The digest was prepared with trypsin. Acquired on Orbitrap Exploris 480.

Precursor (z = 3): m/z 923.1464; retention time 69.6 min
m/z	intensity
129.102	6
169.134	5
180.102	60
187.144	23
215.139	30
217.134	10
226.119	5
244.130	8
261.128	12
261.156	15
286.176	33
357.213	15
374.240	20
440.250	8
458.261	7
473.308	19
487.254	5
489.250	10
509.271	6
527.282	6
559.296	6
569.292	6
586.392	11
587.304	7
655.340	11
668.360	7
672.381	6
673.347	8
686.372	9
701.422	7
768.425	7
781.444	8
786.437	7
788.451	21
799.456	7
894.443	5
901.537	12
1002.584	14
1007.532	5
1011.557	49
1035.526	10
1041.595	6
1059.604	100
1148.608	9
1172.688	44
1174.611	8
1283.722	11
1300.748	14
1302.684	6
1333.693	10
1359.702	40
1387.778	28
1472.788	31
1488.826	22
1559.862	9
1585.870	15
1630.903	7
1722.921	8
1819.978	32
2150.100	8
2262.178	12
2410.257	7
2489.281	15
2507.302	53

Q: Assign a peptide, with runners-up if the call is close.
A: LM(ox)PFIESNPHLLGQYPEILNQAAR
Confidence: 99%

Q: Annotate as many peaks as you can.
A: 261.128 (b2) | 487.254 (internal PFIE) | 559.296 (y5) | 672.381 (y6) | 1011.557 (y9) | 1174.611 (y10) | 1302.684 (y11) | 1359.702 (y12) | 1472.788 (y13) | 1585.870 (y14) | 1722.921 (y15) | 1819.978 (y16) | 2150.100 (y19) | 2410.257 (y21) | 2489.281 (y22-H2O) | 2507.302 (y22)

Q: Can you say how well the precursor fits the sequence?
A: Calc. m/z 923.1461, error +0.4 ppm.

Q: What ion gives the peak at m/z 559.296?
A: What appears at m/z 559.296 is y5, namely the last 5 residues (NQAAR), charge 1+.

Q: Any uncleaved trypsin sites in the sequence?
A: Zero.